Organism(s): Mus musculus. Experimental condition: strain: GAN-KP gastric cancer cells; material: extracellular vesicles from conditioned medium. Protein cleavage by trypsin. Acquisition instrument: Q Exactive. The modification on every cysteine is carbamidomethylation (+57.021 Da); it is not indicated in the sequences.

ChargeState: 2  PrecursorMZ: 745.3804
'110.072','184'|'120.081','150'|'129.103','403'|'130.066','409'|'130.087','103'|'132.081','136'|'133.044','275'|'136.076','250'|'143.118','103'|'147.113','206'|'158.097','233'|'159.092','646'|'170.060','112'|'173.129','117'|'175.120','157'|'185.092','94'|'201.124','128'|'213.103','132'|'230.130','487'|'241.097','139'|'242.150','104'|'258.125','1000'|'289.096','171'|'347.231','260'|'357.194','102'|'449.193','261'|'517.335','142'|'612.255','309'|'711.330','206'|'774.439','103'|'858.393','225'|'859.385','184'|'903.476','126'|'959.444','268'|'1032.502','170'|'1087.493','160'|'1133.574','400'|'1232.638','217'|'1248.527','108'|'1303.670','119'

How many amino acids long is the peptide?
13 residues in total.

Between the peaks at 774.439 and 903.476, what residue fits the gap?
The residue mass of glutamate (E) is 129.043, which matches the gap of 129.037.

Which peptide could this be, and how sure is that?
WAVTEEEQGISLK (99%)

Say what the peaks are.
147.11 y1; 347.23 y3; 517.34 y5; 774.44 y7; 903.48 y8; 1133.57 y10; 1232.64 y11; 1303.67 y12; 258.13 b2; 357.19 b3; 129.10 y1-H2O; 130.09 y1-NH3; 230.13 a2; 173.13 internal VT-CO; 201.12 internal VT; 159.09 imm. W